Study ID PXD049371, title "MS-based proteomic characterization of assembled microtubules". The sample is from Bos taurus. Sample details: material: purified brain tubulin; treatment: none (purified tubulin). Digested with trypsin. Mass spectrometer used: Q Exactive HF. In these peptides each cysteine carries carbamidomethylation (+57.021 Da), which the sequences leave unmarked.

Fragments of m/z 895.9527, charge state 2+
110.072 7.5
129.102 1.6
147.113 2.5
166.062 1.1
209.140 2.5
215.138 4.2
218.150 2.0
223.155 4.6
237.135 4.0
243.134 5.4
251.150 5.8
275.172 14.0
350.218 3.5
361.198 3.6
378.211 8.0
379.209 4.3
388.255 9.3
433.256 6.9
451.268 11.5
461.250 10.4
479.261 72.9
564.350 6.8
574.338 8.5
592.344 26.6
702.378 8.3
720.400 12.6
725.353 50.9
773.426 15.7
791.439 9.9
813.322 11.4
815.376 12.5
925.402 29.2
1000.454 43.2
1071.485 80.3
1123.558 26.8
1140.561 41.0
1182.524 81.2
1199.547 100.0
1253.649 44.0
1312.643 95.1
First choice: no confident match
Precursor neutral mass: 1789.891 Da